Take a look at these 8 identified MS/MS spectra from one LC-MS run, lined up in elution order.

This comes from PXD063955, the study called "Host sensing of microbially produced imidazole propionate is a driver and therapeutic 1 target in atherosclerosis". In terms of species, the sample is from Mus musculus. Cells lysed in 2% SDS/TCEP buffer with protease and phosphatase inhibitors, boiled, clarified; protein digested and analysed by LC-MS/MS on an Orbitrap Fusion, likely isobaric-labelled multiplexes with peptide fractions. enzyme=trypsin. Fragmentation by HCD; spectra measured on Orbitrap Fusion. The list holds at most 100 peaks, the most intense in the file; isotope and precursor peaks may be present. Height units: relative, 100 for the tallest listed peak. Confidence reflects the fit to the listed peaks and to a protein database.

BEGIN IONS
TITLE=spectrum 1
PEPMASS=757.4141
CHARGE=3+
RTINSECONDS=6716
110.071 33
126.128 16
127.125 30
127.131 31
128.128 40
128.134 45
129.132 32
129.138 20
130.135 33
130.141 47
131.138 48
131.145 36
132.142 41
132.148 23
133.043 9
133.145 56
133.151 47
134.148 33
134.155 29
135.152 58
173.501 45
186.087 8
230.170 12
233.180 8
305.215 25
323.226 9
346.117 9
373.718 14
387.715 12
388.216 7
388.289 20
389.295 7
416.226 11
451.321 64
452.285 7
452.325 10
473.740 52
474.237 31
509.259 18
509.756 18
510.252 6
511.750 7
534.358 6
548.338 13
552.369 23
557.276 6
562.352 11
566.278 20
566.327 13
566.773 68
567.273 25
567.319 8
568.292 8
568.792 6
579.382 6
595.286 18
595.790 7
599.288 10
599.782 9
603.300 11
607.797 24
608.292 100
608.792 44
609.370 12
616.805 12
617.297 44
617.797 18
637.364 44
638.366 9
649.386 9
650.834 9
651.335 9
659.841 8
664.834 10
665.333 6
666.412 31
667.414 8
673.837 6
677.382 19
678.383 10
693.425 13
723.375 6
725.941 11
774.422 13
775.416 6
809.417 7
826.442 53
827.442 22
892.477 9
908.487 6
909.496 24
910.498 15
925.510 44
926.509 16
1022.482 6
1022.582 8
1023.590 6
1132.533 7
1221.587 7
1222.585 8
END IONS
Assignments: y1 +K[+304.2071] = 451.321 | y2 +Q = 579.382 | y3 +N = 693.425 | y5 +SE = 909.496 | y6 +I = 1022.582 | b2 +DK[+304.2071] = 548.338 | b3 +E = 677.382 | b6++ +C[+57.0215]GQ = 511.750 | b7++ +L = 568.292 | y2-NH3 = 562.352 | y5-NH3 = 892.477 | a3 = 649.386 | imm(C(cam)) = 133.043 | intact tag = 305.215 | reporter ion = 126.128 | reporter ion = 127.125 | reporter ion = 127.131 | reporter ion = 128.128 | reporter ion = 128.134 | reporter ion = 129.132 | reporter ion = 129.138 | reporter ion = 130.135 | reporter ion = 130.141 | reporter ion = 131.138 | reporter ion = 131.145 | reporter ion = 132.142 | reporter ion = 132.148 | reporter ion = 133.145 | reporter ion = 133.151 | reporter ion = 134.148 | reporter ion = 134.155 | reporter ion = 135.152 | y1 13C = 452.325 | b7++ 13C = 568.792 | b3 13C = 678.383 | y5 13C = 910.498 | y6 13C = 1023.590
Sequence: DK[+304.2071]EC[+57.0215]GQLLISENQK[+304.2071] (prob. 0.99)
Error: -1.3 ppm
Organism: Mus musculus

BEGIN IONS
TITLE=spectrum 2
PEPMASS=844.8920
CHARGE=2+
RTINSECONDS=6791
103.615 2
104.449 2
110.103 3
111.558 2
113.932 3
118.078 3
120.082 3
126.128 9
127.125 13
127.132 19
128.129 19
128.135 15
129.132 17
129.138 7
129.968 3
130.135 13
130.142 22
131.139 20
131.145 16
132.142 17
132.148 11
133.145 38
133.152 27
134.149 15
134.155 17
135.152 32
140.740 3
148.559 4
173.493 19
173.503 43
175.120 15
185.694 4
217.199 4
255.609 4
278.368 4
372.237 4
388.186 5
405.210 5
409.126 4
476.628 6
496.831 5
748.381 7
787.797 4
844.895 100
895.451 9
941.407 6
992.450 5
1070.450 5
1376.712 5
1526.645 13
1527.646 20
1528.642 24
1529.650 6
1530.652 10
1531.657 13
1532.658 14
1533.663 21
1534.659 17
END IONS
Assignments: y1 +R = 175.120 | y3 +TE = 405.210 | y7 = 941.407 | y8 +Q[+0.9840] = 1070.450 | b5 = 748.381 | b6 +F = 895.451 | y3-NH3 = 388.186 | precursor++ = 844.895 | imm(F) = 120.082 | reporter ion = 126.128 | reporter ion = 127.125 | reporter ion = 127.132 | reporter ion = 128.129 | reporter ion = 128.135 | reporter ion = 129.132 | reporter ion = 129.138 | reporter ion = 130.135 | reporter ion = 130.142 | reporter ion = 131.139 | reporter ion = 131.145 | reporter ion = 132.142 | reporter ion = 132.148 | reporter ion = 133.145 | reporter ion = 133.152 | reporter ion = 134.149 | reporter ion = 134.155 | reporter ion = 135.152
Sequence: [+304.2071]-GGAEQ[+0.9840]FMEETER (prob. 0.90)
Error: +0.6 ppm
Organism: Mus musculus

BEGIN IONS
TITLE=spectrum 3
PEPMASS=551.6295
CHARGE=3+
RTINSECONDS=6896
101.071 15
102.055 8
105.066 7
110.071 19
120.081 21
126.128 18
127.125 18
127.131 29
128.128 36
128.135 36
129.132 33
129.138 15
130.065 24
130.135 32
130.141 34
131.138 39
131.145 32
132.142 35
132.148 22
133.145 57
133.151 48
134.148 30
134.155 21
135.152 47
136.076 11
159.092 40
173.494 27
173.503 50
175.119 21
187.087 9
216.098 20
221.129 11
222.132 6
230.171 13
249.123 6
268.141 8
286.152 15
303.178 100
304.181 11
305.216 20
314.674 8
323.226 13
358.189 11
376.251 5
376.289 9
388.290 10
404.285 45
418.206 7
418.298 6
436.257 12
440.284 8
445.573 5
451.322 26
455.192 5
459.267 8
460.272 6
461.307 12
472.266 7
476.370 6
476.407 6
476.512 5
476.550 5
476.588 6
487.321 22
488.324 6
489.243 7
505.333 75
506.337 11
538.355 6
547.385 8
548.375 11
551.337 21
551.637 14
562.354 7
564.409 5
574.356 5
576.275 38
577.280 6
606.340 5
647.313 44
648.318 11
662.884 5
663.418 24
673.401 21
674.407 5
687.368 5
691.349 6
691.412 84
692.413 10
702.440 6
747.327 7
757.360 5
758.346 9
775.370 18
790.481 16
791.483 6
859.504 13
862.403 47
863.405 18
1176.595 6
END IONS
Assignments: y1 +R = 175.119 | y2 +Q = 303.178 | y3 +D = 418.206 | y4 +A = 489.243 | y5 +S = 576.275 | y6 +A = 647.313 | y7 +Q = 775.370 | y8 +S = 862.403 | b1 +[+304.2071]-V = 404.285 | b2 +T = 505.333 | b3 +W = 691.412 | b4 +V = 790.481 | y2-NH3 = 286.152 | y7-H2O = 757.360 | y7-NH3 = 758.346 | b2-H2O = 487.321 | b3-H2O = 673.401 | b5-H2O = 859.504 | a1 = 376.289 | a3 = 663.418 | int. SQ = 216.098 | imm(Q) = 101.071 | imm(W) = 159.092 | intact tag = 305.216 | reporter ion = 126.128 | reporter ion = 127.125 | reporter ion = 127.131 | reporter ion = 128.128 | reporter ion = 128.135 | reporter ion = 129.132 | reporter ion = 129.138 | reporter ion = 130.135 | reporter ion = 130.141 | reporter ion = 131.138 | reporter ion = 131.145 | reporter ion = 132.142 | reporter ion = 132.148 | reporter ion = 133.145 | reporter ion = 133.151 | reporter ion = 134.148 | reporter ion = 134.155 | reporter ion = 135.152 | y2 13C = 304.181 | b2-H2O 13C = 488.324 | b2 13C = 506.337 | y5 13C = 577.280 | y6 13C = 648.318 | b3-H2O 13C = 674.407 | b3 13C = 692.413 | b4 13C = 791.483 | y8 13C = 863.405
Sequence: [+304.2071]-VTWVSQASADQR isolated at M+1 (prob. 0.99)
Organism: Mus musculus

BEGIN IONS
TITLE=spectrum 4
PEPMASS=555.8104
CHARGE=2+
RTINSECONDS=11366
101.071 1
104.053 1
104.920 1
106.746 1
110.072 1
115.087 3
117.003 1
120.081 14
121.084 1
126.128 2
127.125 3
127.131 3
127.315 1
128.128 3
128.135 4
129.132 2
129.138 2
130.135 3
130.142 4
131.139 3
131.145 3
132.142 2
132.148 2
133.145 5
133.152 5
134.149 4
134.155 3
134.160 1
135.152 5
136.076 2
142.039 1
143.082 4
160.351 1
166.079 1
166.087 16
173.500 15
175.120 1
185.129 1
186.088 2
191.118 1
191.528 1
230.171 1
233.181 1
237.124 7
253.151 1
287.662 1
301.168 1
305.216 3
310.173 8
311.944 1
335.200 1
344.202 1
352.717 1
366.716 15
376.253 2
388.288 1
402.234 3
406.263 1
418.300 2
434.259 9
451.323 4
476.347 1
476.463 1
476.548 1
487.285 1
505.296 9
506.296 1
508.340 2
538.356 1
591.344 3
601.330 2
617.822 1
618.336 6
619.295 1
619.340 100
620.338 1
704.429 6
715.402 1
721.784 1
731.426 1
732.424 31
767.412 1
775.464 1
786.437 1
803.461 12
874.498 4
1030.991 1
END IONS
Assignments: y1 +F = 166.087 | y2 +A = 237.124 | b1 +[+304.2071]-E = 434.259 | b2 +A = 505.296 | b3 +N = 619.340 | b4 +L = 732.424 | b5 +A = 803.461 | b6 +A = 874.498 | b2-H2O = 487.285 | b3-H2O = 601.330 | b4-NH3 = 715.402 | b5-NH3 = 786.437 | a1 = 406.263 | a3 = 591.344 | a4 = 704.429 | a5 = 775.464 | int. AA-CO = 115.087 | int. AA = 143.082 | int. LA = 185.129 | int. AN = 186.088 | imm(F) = 120.081 | intact tag = 305.216 | reporter ion = 126.128 | reporter ion = 127.125 | reporter ion = 127.131 | reporter ion = 128.128 | reporter ion = 128.135 | reporter ion = 129.132 | reporter ion = 129.138 | reporter ion = 130.135 | reporter ion = 130.142 | reporter ion = 131.139 | reporter ion = 131.145 | reporter ion = 132.142 | reporter ion = 132.148 | reporter ion = 133.145 | reporter ion = 133.152 | reporter ion = 134.149 | reporter ion = 134.155 | reporter ion = 134.160 | reporter ion = 135.152 | imm(F) 13C = 121.084 | b2 13C = 506.296 | b3 13C = 620.338
Sequence: [+304.2071]-EANLAAAF (prob. 0.99)
Error: +1.9 ppm
Organism: Mus musculus
Termini: one end was not made by the enzyme

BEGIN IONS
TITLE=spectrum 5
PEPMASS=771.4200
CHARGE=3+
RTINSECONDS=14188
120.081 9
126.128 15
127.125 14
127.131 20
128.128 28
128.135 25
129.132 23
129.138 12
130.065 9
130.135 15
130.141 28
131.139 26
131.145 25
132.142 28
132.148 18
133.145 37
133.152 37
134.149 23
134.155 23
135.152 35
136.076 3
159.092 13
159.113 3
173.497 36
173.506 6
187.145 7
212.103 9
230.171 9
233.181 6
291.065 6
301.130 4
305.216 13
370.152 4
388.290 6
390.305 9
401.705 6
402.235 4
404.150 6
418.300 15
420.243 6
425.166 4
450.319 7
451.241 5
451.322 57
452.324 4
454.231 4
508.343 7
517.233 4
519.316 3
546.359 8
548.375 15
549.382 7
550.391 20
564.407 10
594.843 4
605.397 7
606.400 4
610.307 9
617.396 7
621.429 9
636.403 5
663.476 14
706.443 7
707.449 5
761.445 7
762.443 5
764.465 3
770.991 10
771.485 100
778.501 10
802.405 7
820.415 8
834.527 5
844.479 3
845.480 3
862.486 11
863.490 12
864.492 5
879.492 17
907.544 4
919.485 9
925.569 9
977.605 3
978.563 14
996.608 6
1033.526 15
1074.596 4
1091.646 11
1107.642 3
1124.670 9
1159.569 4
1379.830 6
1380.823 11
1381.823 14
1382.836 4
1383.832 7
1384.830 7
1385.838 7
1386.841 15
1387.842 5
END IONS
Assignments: y1 +K[+304.2071] = 451.322 | y2 +V = 550.391 | y3 +I = 663.476 | y4 +D = 778.501 | y5 +E = 907.544 | b1 +[+304.2071]-N[+0.9840] = 420.243 | b5 = 820.415 | b6 +V = 919.485 | b7 +N = 1033.526 | b5-H2O = 802.405 | imm(W) = 159.092 | intact tag = 305.216 | reporter ion = 126.128 | reporter ion = 127.125 | reporter ion = 127.131 | reporter ion = 128.128 | reporter ion = 128.135 | reporter ion = 129.132 | reporter ion = 129.138 | reporter ion = 130.135 | reporter ion = 130.141 | reporter ion = 131.139 | reporter ion = 131.145 | reporter ion = 132.142 | reporter ion = 132.148 | reporter ion = 133.145 | reporter ion = 133.152 | reporter ion = 134.149 | reporter ion = 134.155 | reporter ion = 135.152 | y1 13C = 452.324
Sequence: [+304.2071]-N[+0.9840]NQGTVNWSVEDIVK[+304.2071] (prob. 0.95)
Error: +3.3 ppm
Organism: Mus musculus

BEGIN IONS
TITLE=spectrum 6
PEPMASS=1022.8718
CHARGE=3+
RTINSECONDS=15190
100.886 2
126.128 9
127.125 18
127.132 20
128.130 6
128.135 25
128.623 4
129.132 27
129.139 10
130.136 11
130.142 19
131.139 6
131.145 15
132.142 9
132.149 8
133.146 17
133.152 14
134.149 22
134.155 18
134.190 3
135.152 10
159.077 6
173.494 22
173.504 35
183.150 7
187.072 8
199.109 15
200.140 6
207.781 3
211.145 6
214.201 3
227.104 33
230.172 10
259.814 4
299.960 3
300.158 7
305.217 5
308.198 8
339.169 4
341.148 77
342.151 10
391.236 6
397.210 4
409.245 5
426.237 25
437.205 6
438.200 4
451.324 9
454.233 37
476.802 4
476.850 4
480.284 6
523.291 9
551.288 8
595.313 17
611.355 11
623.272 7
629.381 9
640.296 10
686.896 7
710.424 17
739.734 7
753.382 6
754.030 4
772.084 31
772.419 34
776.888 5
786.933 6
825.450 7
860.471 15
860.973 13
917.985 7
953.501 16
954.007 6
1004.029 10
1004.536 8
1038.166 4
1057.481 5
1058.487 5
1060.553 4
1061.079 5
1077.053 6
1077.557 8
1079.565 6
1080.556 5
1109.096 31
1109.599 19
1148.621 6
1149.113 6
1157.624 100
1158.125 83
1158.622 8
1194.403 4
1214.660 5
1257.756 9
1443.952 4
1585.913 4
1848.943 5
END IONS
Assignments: y1 +K[+304.2071] = 451.324 | y2 +C[+57.0215] = 611.355 | y3 +V = 710.424 | y4 +D = 825.450 | y5 +K[+304.2071] = 1257.756 | y5++ = 629.381 | y6++ +D = 686.896 | y8++ +AE = 786.933 | y9++ +F = 860.471 | y10++ +D = 917.985 | y11++ +A = 953.501 | y12++ +T = 1004.029 | y14++ +PL = 1109.096 | y15++ +P = 1157.624 | b2 +DA = 187.072 | b3 +I = 300.158 | b4 +P = 397.210 | b6 +EN = 640.296 | b7 +L = 753.382 | y15-H2O++ = 1148.621 | b6-NH3 = 623.272 | b12-H2O = 1214.660 | a2 = 159.077 | int. IP-CO = 183.150 | int. PE-CO = 199.109 | int. IP = 211.145 | int. PE = 227.104 | int. LPP = 308.198 | int. PEN = 341.148 | int. PPLT = 409.245 | int. IPEN = 454.233 | int. PPLTA = 480.284 | int. PENLP = 551.288 | int. PPLTAD = 595.313 | intact tag = 305.217 | reporter ion = 126.128 | reporter ion = 127.125 | reporter ion = 127.132 | reporter ion = 128.130 | reporter ion = 128.135 | reporter ion = 129.132 | reporter ion = 129.139 | reporter ion = 130.136 | reporter ion = 130.142 | reporter ion = 131.139 | reporter ion = 131.145 | reporter ion = 132.142 | reporter ion = 132.149 | reporter ion = 133.146 | reporter ion = 133.152 | reporter ion = 134.149 | reporter ion = 134.155 | reporter ion = 135.152 | int. PEN 13C = 342.151 | y9++ 13C = 860.973 | y11++ 13C = 954.007 | y12++ 13C = 1004.536 | y14++ 13C = 1109.599 | y15-H2O++ 13C = 1149.113 | y15++ 13C = 1158.125 | y15++ 13C2 = 1158.622
Sequence: DAIPENLPPLTADFAEDK[+304.2071]DVC[+57.0215]K[+304.2071] (prob. 0.99)
Error: +1.9 ppm
Organism: Bos taurus

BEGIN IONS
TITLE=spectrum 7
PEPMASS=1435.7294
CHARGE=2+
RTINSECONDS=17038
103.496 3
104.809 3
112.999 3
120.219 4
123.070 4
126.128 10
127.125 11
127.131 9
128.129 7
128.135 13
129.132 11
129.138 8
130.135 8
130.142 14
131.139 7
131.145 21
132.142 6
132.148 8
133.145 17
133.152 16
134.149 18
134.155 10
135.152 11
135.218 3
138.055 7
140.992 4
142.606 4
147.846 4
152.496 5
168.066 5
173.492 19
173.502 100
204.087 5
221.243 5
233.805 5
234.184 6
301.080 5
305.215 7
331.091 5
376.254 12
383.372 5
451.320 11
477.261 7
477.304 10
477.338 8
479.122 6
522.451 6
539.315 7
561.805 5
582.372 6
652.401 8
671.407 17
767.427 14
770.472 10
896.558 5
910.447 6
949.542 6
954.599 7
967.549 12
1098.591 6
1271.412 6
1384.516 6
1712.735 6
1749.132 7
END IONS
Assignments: y1 +K[+304.2071] = 451.320 | y3 +GY = 671.407 | y4 +V = 770.472 | y6 +AI = 954.599 | b1 +[+304.2071]-A = 376.254 | b2 +Y = 539.315 | b3 +I = 652.401 | b4 +D = 767.427 | b6 +SL = 967.549 | b7 +M = 1098.591 | b6-H2O = 949.542 | intact tag = 305.215 | reporter ion = 126.128 | reporter ion = 127.125 | reporter ion = 127.131 | reporter ion = 128.129 | reporter ion = 128.135 | reporter ion = 129.132 | reporter ion = 129.138 | reporter ion = 130.135 | reporter ion = 130.142 | reporter ion = 131.139 | reporter ion = 131.145 | reporter ion = 132.142 | reporter ion = 132.148 | reporter ion = 133.145 | reporter ion = 133.152 | reporter ion = 134.149 | reporter ion = 134.155 | reporter ion = 135.152
Sequence: [+304.2071]-AYIDSLMADGTC[+57.0215]QDAAIVGYK[+304.2071] (prob. 0.99)
Error: -1.6 ppm
Organism: Mus musculus
Termini: one end was not made by the enzyme

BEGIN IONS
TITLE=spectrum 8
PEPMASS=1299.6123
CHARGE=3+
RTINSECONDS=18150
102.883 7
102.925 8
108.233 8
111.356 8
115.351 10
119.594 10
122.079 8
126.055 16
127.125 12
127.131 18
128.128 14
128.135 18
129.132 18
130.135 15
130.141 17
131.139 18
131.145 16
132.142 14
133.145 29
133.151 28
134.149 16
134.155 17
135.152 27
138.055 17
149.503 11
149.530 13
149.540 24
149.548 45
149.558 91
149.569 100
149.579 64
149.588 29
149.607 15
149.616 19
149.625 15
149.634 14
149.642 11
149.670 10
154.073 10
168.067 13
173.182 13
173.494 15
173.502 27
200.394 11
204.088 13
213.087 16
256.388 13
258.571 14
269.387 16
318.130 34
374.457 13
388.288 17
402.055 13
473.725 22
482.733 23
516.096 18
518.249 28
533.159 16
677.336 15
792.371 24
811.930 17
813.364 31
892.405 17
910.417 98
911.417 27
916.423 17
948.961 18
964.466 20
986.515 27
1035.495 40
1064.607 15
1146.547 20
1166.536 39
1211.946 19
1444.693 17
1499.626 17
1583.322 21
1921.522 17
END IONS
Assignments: y3 +PDS = 318.130 | y8 = 813.364 | y9 +P = 910.417 | b4 = 792.371 | b6 +TA = 964.466 | b7 +A = 1035.495 | b8 +M = 1166.536 | y9-H2O = 892.405 | int. PPDDEK[+304.2071] = 986.515 | reporter ion = 127.125 | reporter ion = 127.131 | reporter ion = 128.128 | reporter ion = 128.135 | reporter ion = 129.132 | reporter ion = 130.135 | reporter ion = 130.141 | reporter ion = 131.139 | reporter ion = 131.145 | reporter ion = 132.142 | reporter ion = 133.145 | reporter ion = 133.151 | reporter ion = 134.149 | reporter ion = 134.155 | reporter ion = 135.152 | y9 13C = 911.417
Sequence: [+304.2071]-EQDDTAAMLADFIDC[+57.0215]PPDDEK[+304.2071]PPPATEPDS isolated at M+1 (prob. 0.90)
Organism: Mus musculus